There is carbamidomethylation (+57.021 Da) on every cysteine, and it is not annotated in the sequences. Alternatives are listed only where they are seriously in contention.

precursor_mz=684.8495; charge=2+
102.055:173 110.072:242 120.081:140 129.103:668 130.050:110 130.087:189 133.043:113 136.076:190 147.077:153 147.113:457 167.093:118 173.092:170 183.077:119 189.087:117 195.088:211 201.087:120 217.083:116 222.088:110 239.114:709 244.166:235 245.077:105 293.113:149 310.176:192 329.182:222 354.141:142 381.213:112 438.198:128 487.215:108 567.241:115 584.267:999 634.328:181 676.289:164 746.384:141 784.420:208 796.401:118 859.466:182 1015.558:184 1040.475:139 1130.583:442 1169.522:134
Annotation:
239.114	b(2)
129.103	y(1)-H2O
147.113	y(1)
1130.583	y(10)
110.072	immonium H
310.176	y(2)
136.076	immonium Y
130.087	y(1)-NH3
1015.558	y(9)
859.466	y(7)
634.328	y(11)++
102.055	immonium E
354.141	b(3)
746.384	y(6)
381.213	y(3)
Match: THDGVLHVEAYK (99%)
Explained intensity: 49% | Protein: Heat shock protein homolog (LOC116303828, A0A6P8ISI5) | Neutral mass: 1367.684 Da | Peptide ends: one end was not made by the enzyme | Residues the ladder does not order: G4-V5, H7-E9

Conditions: Derived from Actinia fragacea. The sample: extract: SDT buffer protein extract, trypsin digest. Enzymatic digestion was performed using trypsin. Tandem mass spectra were obtained on Q Exactive HF by means of HCD fragmentation.